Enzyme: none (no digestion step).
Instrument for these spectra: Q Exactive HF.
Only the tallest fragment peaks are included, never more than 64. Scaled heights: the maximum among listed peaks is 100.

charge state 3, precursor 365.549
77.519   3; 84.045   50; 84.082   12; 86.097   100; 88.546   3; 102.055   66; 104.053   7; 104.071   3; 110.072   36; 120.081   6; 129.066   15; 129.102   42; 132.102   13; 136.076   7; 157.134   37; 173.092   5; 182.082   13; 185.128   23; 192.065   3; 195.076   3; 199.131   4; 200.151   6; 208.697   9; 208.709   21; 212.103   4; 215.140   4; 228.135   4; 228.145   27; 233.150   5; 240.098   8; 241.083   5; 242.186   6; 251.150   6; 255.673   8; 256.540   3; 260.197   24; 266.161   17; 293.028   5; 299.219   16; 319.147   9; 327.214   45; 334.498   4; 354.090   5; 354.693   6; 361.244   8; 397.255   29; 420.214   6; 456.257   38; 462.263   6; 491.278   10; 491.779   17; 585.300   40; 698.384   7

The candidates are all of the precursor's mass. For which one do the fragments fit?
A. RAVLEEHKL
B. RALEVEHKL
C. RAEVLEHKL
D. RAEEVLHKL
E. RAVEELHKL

Choose E, RAVEELHKL. Matching the b and y ions to the spectrum gives 7 for A, 6 for B, 7 for C, 8 for D and 10 for E.

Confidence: confident
Ions assigned: 132.10 y1, 260.20 y2, 397.26 y3, 199.13 y3^2, 255.67 y4^2, 228.15 b2, 327.21 b3, 456.26 b4, 585.30 b5, 698.38 b6, 242.19 y2-H2O, 200.15 a2, 299.22 a3, 251.15 internal-LH, 266.16 internal-HK, 84.05 Imm-E-H2O, 84.08 Imm-K-NH3, 86.10 Imm-L/I, 102.06 Imm-E, 110.07 Imm-H